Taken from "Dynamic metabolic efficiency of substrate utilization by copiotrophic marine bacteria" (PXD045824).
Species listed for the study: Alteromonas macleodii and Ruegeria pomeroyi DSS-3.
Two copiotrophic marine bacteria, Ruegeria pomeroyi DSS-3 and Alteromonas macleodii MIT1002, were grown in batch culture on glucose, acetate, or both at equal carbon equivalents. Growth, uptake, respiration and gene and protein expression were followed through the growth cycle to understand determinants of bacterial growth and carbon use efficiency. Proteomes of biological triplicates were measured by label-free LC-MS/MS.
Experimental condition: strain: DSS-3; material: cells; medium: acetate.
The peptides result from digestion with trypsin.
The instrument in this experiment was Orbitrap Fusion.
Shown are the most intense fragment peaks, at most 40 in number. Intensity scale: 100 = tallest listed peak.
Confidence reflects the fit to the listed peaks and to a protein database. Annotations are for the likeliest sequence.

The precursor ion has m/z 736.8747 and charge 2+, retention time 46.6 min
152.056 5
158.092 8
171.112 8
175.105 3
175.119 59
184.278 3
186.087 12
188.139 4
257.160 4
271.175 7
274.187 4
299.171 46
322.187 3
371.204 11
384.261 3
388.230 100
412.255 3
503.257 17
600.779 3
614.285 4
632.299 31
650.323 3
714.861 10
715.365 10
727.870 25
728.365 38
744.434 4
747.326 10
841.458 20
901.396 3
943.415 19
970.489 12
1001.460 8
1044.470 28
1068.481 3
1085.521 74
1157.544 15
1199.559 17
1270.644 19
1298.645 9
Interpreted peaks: 175.119 (y1) | 274.187 (y2) | 388.230 (y3) | 503.257 (y4) | 632.299 (y5) | 747.326 (y6) | 171.112 (b2) | 299.171 (b3) | 412.255 (b4) | 841.458 (b8) | 970.489 (b9) | 1085.521 (b10) | 1199.559 (b11) | 158.092 (y1-NH3) | 257.160 (y2-NH3) | 371.204 (y3-NH3) | 614.285 (y5-H2O) | 943.415 (y8-NH3) | 1044.470 (y9-NH3) | 1157.544 (y10-NH3) | 271.175 (a3) | 384.261 (a4) | 727.870 (parent-H2O++) | 728.365 (parent-NH3++) | 186.087 (int(GQ))
Plausible peptides:
1. LGQLTGRDEDNVR - confident
Cleavages seen: 9 of 12 | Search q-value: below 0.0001 | Source protein: Carbamoyl phosphate synthase large chain (carB, Q5LUX9) | Protein positions: 523-535 | Measured neutral mass: 1471.735 Da | Residues the ladder does not order: L1-G2, T5-R7